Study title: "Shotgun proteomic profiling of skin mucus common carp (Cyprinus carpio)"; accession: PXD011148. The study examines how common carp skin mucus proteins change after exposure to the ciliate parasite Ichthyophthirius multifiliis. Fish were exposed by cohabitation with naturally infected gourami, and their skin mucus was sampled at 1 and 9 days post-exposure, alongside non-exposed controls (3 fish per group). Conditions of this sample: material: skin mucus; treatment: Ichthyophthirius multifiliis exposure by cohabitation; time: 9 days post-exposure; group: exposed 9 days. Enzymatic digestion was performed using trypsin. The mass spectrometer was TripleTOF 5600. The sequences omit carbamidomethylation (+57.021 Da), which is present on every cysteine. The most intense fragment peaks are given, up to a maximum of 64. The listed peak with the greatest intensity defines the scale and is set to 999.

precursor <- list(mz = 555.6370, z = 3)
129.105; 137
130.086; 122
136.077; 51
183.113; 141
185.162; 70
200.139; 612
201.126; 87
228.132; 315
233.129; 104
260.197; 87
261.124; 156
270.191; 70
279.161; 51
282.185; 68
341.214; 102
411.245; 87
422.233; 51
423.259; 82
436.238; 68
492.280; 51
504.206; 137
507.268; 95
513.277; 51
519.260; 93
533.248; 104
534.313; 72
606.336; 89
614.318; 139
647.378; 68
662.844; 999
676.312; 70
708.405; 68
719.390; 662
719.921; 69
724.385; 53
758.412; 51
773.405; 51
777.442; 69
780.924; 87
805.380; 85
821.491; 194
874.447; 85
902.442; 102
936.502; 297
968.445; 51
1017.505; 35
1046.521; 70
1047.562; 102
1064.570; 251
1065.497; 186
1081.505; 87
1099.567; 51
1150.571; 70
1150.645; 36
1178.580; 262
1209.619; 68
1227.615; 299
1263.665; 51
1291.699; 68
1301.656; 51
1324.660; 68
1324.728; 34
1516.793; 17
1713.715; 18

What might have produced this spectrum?
NIIPYQDIREYLK
Probability: 99%

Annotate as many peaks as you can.
260.197 y2, 423.259 y3, 708.405 y5, 821.491 y6, 411.245 y6++, 936.502 y7, 1064.570 y8, 1227.615 y9, 614.318 y9++, 1324.660 y10, 662.844 y10++, 719.390 y11++, 228.132 b2, 341.214 b3, 130.086 y1-NH3, 1047.562 y8-NH3, 1209.619 y9-H2O, 200.139 a2, 233.129 int(PY-CO), 261.124 int(PY), 270.191 int(IR), 504.206 int(PYQD), 513.277 int(QDIR), 136.077 immonium Y

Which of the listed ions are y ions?
y2, y3, y5, y6, y7, y8, y9, y10 and y11.

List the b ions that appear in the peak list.
b2 and b3.

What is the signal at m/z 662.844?
At m/z 662.844 the ion is y10++, which denotes the last 10 residues (PYQDIREYLK), charge 2+.